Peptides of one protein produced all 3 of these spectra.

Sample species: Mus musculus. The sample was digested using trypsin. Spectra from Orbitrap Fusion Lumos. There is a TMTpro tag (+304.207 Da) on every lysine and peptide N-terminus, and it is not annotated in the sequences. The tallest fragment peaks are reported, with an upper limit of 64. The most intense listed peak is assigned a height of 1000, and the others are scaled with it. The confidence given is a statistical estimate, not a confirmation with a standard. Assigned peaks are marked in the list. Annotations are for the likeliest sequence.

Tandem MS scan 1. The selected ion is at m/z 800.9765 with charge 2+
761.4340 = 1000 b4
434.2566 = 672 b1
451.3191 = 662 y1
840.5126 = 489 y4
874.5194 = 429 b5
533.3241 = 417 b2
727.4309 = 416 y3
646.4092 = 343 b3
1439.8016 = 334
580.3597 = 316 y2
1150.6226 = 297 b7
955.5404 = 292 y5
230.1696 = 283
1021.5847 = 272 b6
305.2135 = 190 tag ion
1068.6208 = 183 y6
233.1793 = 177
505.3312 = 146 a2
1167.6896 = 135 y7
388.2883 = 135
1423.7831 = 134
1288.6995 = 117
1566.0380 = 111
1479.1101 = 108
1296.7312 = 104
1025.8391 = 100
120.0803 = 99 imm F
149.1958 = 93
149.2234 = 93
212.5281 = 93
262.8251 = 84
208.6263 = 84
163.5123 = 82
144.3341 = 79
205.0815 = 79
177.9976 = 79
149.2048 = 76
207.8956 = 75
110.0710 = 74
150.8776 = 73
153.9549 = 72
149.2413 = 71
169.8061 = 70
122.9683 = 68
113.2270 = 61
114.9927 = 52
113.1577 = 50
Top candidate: EVLDLFEK, firm, 99%

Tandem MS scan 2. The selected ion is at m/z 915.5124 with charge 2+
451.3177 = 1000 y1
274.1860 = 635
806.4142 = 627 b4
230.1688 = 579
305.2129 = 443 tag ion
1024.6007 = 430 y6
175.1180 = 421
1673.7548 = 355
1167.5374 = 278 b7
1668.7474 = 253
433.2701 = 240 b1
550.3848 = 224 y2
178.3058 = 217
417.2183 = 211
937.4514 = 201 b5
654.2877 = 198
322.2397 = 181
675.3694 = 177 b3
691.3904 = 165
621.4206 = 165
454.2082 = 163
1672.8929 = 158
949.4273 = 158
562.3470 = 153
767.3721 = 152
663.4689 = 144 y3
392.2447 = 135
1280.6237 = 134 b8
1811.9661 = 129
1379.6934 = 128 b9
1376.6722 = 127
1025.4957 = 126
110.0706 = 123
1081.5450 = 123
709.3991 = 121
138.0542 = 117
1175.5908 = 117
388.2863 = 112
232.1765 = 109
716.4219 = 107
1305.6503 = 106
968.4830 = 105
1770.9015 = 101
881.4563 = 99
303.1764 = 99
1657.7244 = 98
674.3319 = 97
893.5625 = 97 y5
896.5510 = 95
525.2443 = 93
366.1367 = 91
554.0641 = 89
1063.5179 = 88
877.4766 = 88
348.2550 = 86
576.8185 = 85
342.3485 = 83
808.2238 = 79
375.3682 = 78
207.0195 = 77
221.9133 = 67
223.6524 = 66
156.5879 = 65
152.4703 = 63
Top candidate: QQNMMTEIVK, firm, 99%

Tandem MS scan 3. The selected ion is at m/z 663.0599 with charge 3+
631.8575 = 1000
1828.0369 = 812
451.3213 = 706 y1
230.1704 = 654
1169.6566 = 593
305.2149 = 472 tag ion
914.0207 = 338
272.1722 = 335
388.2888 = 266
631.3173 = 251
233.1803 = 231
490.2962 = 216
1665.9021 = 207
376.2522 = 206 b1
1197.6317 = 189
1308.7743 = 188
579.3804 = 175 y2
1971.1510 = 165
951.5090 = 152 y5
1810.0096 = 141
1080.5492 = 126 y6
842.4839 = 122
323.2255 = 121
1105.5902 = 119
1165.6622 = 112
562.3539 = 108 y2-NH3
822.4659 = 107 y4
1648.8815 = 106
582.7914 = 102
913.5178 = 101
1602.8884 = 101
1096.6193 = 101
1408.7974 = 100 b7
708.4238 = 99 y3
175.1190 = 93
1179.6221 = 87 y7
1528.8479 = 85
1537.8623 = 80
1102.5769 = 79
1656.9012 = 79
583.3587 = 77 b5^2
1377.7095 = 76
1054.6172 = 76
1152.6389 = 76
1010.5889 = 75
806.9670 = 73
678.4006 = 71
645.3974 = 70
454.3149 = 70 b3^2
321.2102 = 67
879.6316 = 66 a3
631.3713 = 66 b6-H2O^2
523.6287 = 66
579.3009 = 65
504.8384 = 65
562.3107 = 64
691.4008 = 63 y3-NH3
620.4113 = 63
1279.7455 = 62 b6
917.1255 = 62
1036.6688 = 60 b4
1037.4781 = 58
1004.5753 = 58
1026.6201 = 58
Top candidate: AKVEENEQK, firm, 99%

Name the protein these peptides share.
Protein diaphanous homolog 2 (Diaph2, O70566).

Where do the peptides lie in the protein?
EVLDLFEK (97-104), QQNMMTEIVK (267-276), AKVEENEQK (487-495).

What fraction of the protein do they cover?
2% coverage, from 27 of 1098 residues.